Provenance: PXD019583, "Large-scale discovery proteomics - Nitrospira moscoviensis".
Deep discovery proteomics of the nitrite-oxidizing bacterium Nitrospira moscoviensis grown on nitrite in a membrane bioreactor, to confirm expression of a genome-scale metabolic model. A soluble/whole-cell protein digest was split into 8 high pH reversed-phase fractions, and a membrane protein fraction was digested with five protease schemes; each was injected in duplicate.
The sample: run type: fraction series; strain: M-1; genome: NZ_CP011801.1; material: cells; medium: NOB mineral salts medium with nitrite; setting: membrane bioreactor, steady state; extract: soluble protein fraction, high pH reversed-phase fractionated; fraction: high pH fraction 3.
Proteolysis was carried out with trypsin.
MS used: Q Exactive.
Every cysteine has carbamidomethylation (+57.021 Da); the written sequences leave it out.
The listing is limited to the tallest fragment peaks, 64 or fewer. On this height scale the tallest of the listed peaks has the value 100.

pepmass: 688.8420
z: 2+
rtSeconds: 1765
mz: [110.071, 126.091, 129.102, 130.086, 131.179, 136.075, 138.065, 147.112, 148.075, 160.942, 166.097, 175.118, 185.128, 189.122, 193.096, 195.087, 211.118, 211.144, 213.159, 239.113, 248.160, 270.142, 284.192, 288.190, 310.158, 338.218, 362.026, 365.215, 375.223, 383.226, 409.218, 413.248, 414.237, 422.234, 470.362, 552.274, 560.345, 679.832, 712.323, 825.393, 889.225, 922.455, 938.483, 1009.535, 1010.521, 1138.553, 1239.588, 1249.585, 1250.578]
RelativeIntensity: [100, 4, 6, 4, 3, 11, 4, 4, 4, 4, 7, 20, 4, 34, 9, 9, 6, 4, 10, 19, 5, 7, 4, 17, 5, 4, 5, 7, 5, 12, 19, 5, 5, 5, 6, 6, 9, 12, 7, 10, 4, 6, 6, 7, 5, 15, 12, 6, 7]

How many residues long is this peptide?
Length: 12 residues.

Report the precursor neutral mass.
From (m/z − 1.00728) × 2 we get 1375.669 Da.

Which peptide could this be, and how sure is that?
HTEAIITSDYAR [almost certain]

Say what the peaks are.
| m/z | ion |
|---|---|
| 175.118 | y1 |
| 409.218 | y3 |
| 712.323 | y6 |
| 938.483 | y8 |
| 1009.535 | y9 |
| 239.113 | b2 |
| 552.274 | b5 |
| 211.118 | a2 |
| 679.832 | precursor-H2O^2 |
| 185.128 | internal AI |
| 110.071 | imm H |
| 136.075 | imm Y |

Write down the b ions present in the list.
b2 and b5.

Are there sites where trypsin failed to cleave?
Missed cleavages: none.